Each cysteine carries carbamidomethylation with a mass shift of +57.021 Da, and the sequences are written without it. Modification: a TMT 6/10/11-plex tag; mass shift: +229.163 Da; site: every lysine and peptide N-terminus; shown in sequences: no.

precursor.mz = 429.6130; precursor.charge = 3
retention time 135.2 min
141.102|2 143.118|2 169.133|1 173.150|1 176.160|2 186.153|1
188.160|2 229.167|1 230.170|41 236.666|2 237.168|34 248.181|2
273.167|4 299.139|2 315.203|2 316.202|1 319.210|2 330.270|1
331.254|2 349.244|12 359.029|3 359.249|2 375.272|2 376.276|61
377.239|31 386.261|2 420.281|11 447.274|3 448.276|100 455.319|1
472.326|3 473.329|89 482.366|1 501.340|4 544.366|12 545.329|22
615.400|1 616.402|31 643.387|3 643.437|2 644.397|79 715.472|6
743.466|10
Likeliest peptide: FAPVVAPK (confidence 0.99)
Molecular formula: C57[13C]8H105N11[15N]2O13; Calculated mass: 1285.8164 Da; Bond coverage: 7 of 7; From protein: Lipoma-preferred partner (LPP, Q93052); Residues: 45-52; Protein's organism: Homo sapiens; Precursor neutral mass: 1285.817 Da; Order not shown by the fragments: none
Fragment matches:
230.17 → whole tag
237.17 → y2++
349.24 → a1+
359.25 → y1-NH3+
376.28 → y1+
377.24 → b1+
420.28 → y6++
448.28 → b2+
455.32 → y2-H2O+
473.33 → y2+
544.37 → y3+
545.33 → b3+
616.40 → a4+
643.44 → y4+
644.40 → b4+
715.47 → a5+
743.47 → b5+

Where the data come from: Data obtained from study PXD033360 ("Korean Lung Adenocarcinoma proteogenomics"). Sample source (organism): Homo sapiens. Experimental condition: material: lung tissue; clinical group: never-smoker lung adenocarcinoma without EGFR or ALK alteration; extract: tryptic peptides, high-pH reversed-phase fraction, global proteome; fraction: 2. Digestion enzyme: trypsin. Instrument used: Q Exactive. Fragmentation used: HCD.